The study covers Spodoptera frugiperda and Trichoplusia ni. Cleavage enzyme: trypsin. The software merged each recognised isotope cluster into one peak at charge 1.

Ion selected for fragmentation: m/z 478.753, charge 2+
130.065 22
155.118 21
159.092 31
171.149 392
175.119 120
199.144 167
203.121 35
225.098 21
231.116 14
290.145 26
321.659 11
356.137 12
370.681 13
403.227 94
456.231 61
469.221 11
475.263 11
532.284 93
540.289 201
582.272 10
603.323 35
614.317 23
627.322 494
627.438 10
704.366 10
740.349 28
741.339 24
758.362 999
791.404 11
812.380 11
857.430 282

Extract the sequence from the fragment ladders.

A precursor at m/z 478.753 with charge 2+ means a neutral mass of 955.491 Da.

y ions, from the C-terminus, starting at water plus a proton (19.018):
y1 175.119: +156.101 = R
y2 290.145: +115.026 = D
y3 403.227: +113.082 = L/I
y4 540.289: +137.062 = H
y5 627.322: +87.033 = S
y6 758.362: +131.040 = M
y7 857.430: +99.068 = V
What is left from the last y ion to MH+: 99.07 = V

Assigned peptide VVMSHLDR, theoretical mass 955.491 Da. These steps cannot tell L from I.

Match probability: 0.99
Peak labels: 171.149 = a2+, 175.119 = y1+, 199.144 = b2+, 203.121 = internal VM-CO, 225.098 = internal SH, 231.116 = internal VM, 290.145 = y2+, 356.137 = internal MSH, 370.681 = y6-H2O++, 403.227 = y3+, 469.221 = internal MSHL, 540.289 = y4+, 627.322 = y5+, 740.349 = y6-H2O+, 741.339 = y6-NH3+, 758.362 = y6+, 857.430 = y7+